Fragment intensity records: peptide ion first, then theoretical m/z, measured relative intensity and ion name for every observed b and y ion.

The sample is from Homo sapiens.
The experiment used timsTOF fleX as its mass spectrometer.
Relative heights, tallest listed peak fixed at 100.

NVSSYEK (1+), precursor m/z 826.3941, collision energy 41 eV
m=388.183;h=82.1 "b4"
m=439.219;h=56.0 "y3"
m=526.251;h=85.7 "y4"
m=613.283;h=100.0 "y5"
m=712.351;h=71.4 "y6"

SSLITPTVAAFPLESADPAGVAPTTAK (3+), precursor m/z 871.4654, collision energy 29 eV
m=288.155;h=46.6 "b3"
m=401.239;h=82.4 "b4"
m=456.761;h=80.9 "y10++"
m=502.287;h=85.5 "b5"
m=514.275;h=65.6 "y11++"
m=517.298;h=74.8 "y5"
m=588.335;h=97.7 "y6"
m=593.309;h=52.7 "y13++"
m=657.830;h=85.5 "y14++"
m=687.404;h=45.8 "y7"
m=700.388;h=29.0 "b7"
m=714.372;h=80.2 "y15++"
m=744.425;h=56.5 "y8"
m=762.899;h=72.5 "y16++"
m=799.456;h=12.2 "b8"
m=815.462;h=74.0 "y9"
m=836.433;h=46.6 "y17++"
m=870.493;h=44.3 "b9"
m=871.952;h=61.1 "y18++"
m=907.470;h=100.0 "y19++"
m=912.515;h=97.7 "y10"
m=941.530;h=43.5 "b10"
m=1027.542;h=88.5 "y11"
m=1056.055;h=74.0 "y22++"
m=1088.599;h=33.6 "b11"
m=1098.579;h=31.3 "y12"
m=1106.578;h=7.6 "y23++"
m=1185.611;h=29.0 "y13"
m=1298.735;h=39.7 "b13"
m=1427.778;h=6.9 "b14"

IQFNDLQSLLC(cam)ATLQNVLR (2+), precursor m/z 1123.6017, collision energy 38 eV
m=629.373;h=52.9 "y5"
m=731.372;h=82.4 "b6"
m=914.542;h=92.9 "y8"
m=1059.547;h=56.5 "b9"
m=1074.572;h=100.0 "y9"
m=1504.746;h=45.9 "b13"

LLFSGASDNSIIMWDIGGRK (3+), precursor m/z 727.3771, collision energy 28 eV
m=530.341;h=19.1 "y5"
m=589.334;h=29.8 "b6"
m=796.398;h=58.0 "y14++"
m=831.917;h=45.8 "y15++"
m=860.428;h=58.0 "y16++"
m=903.944;h=55.7 "y17++"
m=977.478;h=100.0 "y18++"
m=1349.677;h=25.2 "b13"

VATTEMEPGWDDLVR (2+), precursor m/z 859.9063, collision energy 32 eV
m=617.325;h=43.2 "y5"
m=633.291;h=14.4 "b6"
m=762.334;h=31.1 "b7"
m=859.387;h=46.2 "b8"
m=860.426;h=100.0 "y7"
m=957.479;h=24.2 "y8"
m=1086.521;h=25.0 "y9"
m=1346.604;h=27.3 "y11"

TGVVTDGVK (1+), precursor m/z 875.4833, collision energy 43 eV
m=258.145;h=100.0 "b3"
m=303.203;h=68.7 "y3"
m=418.230;h=22.2 "y4"
m=458.261;h=92.9 "b5"
m=519.277;h=66.7 "y5"
m=573.288;h=79.8 "b6"
m=618.346;h=48.5 "y6"
m=630.309;h=23.2 "b7"
m=729.378;h=25.2 "b8"

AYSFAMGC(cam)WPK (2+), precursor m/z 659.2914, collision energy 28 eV
m=235.108;h=48.2 "b2"
m=244.166;h=53.7 "y2"
m=322.140;h=39.0 "b3"
m=430.245;h=37.8 "y3"
m=469.208;h=33.5 "b4"
m=540.245;h=43.9 "b5"
m=590.276;h=66.5 "y4"
m=647.297;h=82.3 "y5"
m=671.286;h=39.6 "b6"
m=728.307;h=25.0 "b7"
m=778.337;h=100.0 "y6"
m=849.375;h=57.9 "y7"
m=888.338;h=14.0 "b8"
m=996.443;h=66.5 "y8"
m=1074.417;h=6.7 "b9"
m=1083.475;h=68.3 "y9"

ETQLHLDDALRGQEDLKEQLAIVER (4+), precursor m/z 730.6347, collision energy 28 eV
m=304.162;h=100.0 "y2"
m=359.156;h=60.2 "b3"
m=403.230;h=72.8 "y3"
m=472.240;h=52.4 "b4"
m=516.314;h=45.6 "y4"
m=587.351;h=47.6 "y5"
m=599.861;h=90.3 "y10++"
m=609.299;h=23.3 "b5"
m=700.435;h=35.9 "y6"
m=721.896;h=71.8 "y12++"
m=722.383;h=68.9 "b6"
m=828.494;h=39.8 "y7"
m=861.408;h=24.3 "b15++"
m=917.950;h=80.6 "b16++"
m=957.536;h=65.0 "y8"
m=1042.061;h=48.5 "y18++"

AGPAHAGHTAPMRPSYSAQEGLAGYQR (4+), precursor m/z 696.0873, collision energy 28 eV
m=436.212;h=6.5 "b10++"
m=466.241;h=45.5 "y3"
m=511.257;h=44.2 "y9++"
m=523.262;h=87.6 "y4"
m=594.299;h=100.0 "y5"
m=628.309;h=72.1 "b13++"
m=699.332;h=27.3 "b8"
m=707.383;h=7.1 "y6"
m=720.352;h=27.9 "b15++"
m=764.405;h=33.8 "y7"
m=801.883;h=57.1 "b16++"
m=841.916;h=5.8 "y15++"
m=880.918;h=45.5 "b18++"
m=893.448;h=29.9 "y8"
m=944.947;h=55.2 "b19++"
m=955.963;h=48.7 "y17++"
m=1009.469;h=29.9 "b20++"
m=1037.979;h=43.5 "b21++"
m=1094.521;h=15.6 "b22++"

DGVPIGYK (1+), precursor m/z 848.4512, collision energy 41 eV
m=367.198;h=57.0 "y3"
m=539.282;h=100.0 "b6"
m=577.334;h=90.3 "y5"
m=676.403;h=30.1 "y6"
m=702.346;h=86.0 "b7"
m=733.424;h=10.8 "y7"

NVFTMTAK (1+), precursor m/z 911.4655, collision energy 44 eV
m=214.119;h=93.9 "b2"
m=462.235;h=100.0 "b4"
m=593.275;h=70.4 "b5"
m=694.323;h=82.7 "b6"
m=698.354;h=74.5 "y6"
m=765.360;h=58.2 "b7"

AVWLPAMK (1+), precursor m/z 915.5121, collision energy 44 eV
m=357.192;h=67.4 "b3"
m=446.243;h=100.0 "y4"
m=470.276;h=50.0 "b4"
m=559.327;h=11.6 "y5"
m=638.366;h=20.9 "b6"
m=745.407;h=54.6 "y6"
m=769.407;h=94.2 "b7"
m=844.475;h=98.8 "y7"

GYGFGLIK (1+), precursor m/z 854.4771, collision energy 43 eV
m=430.302;h=100.0 "y4"
m=577.371;h=52.6 "y5"
m=595.287;h=56.8 "b6"
m=634.392;h=56.8 "y6"
m=708.372;h=68.4 "b7"

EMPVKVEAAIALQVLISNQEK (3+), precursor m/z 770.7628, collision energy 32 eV
m=261.090;h=100.0 "b2"
m=518.257;h=47.4 "y4"
m=534.792;h=64.6 "b10++"
m=570.310;h=78.5 "b11++"
m=605.289;h=96.5 "y5"
m=621.856;h=63.8 "y11++"
m=626.852;h=72.4 "b12++"
m=690.881;h=70.7 "b13++"
m=718.373;h=50.9 "y6"
m=740.416;h=73.3 "b14++"
m=796.958;h=57.8 "b15++"
m=831.457;h=66.4 "y7"
m=853.500;h=50.9 "b16++"
m=884.455;h=55.2 "b8"
m=930.525;h=75.9 "y8"
m=955.492;h=10.3 "b9"
m=1018.066;h=51.7 "b19++"
m=1025.599;h=48.3 "y19++"
m=1058.584;h=37.9 "y9"
m=1068.576;h=33.6 "b10"
m=1139.613;h=7.8 "b11"
m=1171.668;h=36.2 "y10"